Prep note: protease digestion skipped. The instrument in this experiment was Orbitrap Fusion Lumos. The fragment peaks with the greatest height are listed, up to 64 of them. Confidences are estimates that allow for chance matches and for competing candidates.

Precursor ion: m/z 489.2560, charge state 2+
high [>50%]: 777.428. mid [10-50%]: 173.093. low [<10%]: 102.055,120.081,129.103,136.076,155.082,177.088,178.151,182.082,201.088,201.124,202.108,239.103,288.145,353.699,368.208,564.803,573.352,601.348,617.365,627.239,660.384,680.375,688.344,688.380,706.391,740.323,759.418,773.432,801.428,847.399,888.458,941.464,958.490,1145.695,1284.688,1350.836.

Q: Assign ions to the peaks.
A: {"102.055": "imm. E", "120.081": "imm. F", "173.093": "a2", "177.088": "y2", "201.088": "b2", "201.124": "int IS", "601.348": "int PSRFI", "680.375": "y6", "688.344": "b6", "688.380": "int PSRFIS", "759.418": "y7-H2O", "773.432": "a7", "777.428": "y7", "801.428": "b7", "888.458": "b8"}

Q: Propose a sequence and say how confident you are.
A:
1) AEPSRFISA | 0.99

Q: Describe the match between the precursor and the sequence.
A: Calculated m/z: 489.2562; error: -0.4 ppm.

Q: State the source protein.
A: Procollagen galactosyltransferase 1 (COLGALT1, Q8NBJ5), residues 322 to 330.